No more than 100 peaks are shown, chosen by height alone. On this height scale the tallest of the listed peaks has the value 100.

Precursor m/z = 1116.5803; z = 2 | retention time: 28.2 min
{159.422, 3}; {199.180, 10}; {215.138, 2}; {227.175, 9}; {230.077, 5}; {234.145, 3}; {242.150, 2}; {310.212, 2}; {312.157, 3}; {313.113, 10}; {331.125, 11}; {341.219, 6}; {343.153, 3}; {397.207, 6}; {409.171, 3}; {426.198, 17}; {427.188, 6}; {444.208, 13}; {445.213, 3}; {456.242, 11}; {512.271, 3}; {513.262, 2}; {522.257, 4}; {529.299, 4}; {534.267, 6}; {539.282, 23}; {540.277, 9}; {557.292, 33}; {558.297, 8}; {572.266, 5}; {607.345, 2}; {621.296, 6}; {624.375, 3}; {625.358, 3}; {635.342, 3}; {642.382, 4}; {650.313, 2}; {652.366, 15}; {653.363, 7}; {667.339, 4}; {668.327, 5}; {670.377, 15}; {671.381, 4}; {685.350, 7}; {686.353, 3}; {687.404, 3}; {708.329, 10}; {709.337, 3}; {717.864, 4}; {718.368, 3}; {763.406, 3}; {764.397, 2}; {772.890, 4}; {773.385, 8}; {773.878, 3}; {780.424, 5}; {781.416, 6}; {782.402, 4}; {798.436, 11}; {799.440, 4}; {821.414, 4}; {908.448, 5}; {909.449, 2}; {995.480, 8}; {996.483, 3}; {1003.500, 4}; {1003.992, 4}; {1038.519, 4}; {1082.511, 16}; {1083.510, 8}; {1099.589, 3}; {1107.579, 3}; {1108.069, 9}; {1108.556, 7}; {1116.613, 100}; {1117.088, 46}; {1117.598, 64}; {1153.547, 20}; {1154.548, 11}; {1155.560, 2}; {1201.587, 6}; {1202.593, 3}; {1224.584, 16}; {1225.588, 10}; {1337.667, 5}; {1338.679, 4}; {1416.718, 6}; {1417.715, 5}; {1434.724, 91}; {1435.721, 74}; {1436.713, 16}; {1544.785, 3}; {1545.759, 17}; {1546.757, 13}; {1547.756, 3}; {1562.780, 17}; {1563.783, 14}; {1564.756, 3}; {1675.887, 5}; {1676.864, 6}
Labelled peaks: 199.180 [a2], 215.138 [TI internal], 227.175 [b2], 230.077 [ND internal], 234.145 [y2], 242.150 [IQ internal], 313.113 [NDT-H2O internal], 331.125 [NDT internal], 341.219 [b3], 397.207 [y3], 444.208 [INDT internal], 445.213 [INDT internal 13C], 456.242 [b4], 529.299 [a5], 534.267 [y4], 539.282 [b5-H2O], 557.292 [b5], 558.297 [b5 13C], 621.296 [y5], 642.382 [a6], 652.366 [b6-H2O], 653.363 [b6-H2O 13C], 670.377 [b6], 671.381 [b6 13C], 708.329 [y6], 709.337 [y6 13C], 717.864 [y14^2+], 718.368 [y14^2+ 13C], 772.890 [y15-H2O^2+], 773.385 [y15-NH3^2+], 780.424 [b7-H2O], 781.416 [b7-NH3], 798.436 [b7], 799.440 [b7 13C], 821.414 [y7], 908.448 [y8], 909.449 [y8 13C], 995.480 [y9], 996.483 [y9 13C], 1003.500 [y19^2+], 1082.511 [y10], 1083.510 [y10 13C], 1107.579 [p-H2O^2+], 1108.069 [p-NH3^2+], 1153.547 [y11], 1154.548 [y11 13C], 1155.560 [y11 13C2], 1224.584 [y12], 1225.588 [y12 13C], 1337.667 [y13], 1338.679 [y13 13C], 1416.718 [y14-H2O], 1417.715 [y14-H2O 13C], 1434.724 [y14], 1435.721 [y14 13C], 1436.713 [y14 13C2], 1544.785 [y15-H2O], 1545.759 [y15-NH3], 1546.757 [y15-NH3 13C], 1547.756 [y15-NH3 13C2], 1562.780 [y15], 1563.783 [y15 13C]
Ranked matches:
#1 LINDTIQPLAASSSLSSHYSK - high
Modified residues: none; Chemical formula: C97H158N26O34; Precursor mass error: +1.2 ppm; Intensity explained: 65%; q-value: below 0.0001; Neutral mass: 2231.146 Da; Order not shown by the fragments: S20-K21

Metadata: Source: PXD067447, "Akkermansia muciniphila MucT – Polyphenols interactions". organism=Akkermansia muciniphila ATCC BAA-835. The proteins underwent trypsin digestion. Acquisition details: instrument Orbitrap Exploris 480, fragmentation HCD.